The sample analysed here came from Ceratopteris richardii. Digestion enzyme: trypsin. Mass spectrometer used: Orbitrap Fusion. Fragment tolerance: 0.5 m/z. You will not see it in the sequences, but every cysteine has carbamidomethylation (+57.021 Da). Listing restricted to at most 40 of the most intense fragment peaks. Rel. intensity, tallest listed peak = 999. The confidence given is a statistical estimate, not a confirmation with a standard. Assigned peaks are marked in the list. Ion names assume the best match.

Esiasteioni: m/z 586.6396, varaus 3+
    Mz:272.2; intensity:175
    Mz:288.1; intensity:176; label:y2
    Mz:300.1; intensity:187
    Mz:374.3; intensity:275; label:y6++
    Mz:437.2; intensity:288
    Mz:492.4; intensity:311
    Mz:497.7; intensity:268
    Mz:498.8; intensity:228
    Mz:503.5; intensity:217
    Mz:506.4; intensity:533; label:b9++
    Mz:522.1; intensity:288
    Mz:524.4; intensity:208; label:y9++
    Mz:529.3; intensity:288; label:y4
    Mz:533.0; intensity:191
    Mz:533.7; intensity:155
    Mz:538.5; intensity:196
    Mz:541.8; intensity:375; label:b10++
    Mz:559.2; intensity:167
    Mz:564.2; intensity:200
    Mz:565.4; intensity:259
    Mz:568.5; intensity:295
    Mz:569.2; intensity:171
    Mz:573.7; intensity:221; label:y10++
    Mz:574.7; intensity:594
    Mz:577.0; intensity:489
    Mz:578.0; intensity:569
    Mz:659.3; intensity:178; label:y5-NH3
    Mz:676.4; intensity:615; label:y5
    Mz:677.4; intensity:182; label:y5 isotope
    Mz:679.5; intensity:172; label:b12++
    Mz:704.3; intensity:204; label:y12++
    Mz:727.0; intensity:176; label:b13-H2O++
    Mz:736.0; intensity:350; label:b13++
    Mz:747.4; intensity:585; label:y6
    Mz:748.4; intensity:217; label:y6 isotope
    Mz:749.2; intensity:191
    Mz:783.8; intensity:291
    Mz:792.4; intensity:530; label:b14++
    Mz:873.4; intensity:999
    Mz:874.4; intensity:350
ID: LTHM[Oxidation]LVDNAAM[Oxidation]QLIR [confident]
Calculated monoisotopic mass: 1756.8964 Da
Precursor error: +0.3 ppm
Matched intensity: 43%
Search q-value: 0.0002